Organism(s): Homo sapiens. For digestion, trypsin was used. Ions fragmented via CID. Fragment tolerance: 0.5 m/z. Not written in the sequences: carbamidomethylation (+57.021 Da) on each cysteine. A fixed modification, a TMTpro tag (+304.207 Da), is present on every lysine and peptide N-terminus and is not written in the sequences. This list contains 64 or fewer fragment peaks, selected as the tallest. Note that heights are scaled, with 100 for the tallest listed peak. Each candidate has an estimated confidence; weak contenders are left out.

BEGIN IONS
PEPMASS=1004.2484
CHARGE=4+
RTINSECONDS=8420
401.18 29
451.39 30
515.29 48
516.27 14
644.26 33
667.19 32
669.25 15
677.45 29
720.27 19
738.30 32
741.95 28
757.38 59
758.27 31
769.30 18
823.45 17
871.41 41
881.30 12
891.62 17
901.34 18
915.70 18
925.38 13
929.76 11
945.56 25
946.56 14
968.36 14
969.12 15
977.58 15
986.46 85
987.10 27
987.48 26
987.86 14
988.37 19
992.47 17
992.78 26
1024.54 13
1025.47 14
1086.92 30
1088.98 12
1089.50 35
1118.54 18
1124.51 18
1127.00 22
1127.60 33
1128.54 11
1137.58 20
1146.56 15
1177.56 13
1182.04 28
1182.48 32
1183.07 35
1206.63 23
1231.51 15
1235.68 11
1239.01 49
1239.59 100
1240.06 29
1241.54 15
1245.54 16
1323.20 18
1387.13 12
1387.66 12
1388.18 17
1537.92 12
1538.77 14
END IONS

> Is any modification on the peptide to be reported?
Yes: oxidation on M2.

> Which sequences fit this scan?
1) KM[Oxidation]AVDALEYDESAEDANPAGALEEILENPER (firm, 99%)

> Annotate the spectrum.
1239.59 = b_17++; 757.38 = y_6+; 515.29 = y_4+; 1089.50 = b_14++; 644.26 = y_5+; 1127.60 = y_21++; 1182.48 = b_16++; 758.27 = y_6+ isotope; 677.45 = b_7++; 401.18 = y_3+; 741.95 = b_8++; 945.56 = b_11++; 1137.58 = b_15-H2O++; 1323.20 = b_19++; 823.45 = b_9++; 1146.56 = b_15++; 1241.54 = y_10+; 516.27 = y_4+ isotope; 1538.77 = y_14+ isotope; 1024.54 = b_13++; 1387.13 = b_21++; 1537.92 = y_14+; 881.30 = b_10++

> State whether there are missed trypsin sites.
Cleavage did not occur after K1; the total is 1.

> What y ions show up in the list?
y3, y4, y5, y6, y10, y14 and y21.

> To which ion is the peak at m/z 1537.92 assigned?
Identity of m/z 1537.92: y_14+ - the last 14 residues (PAGALEEILENPER), charge 1+.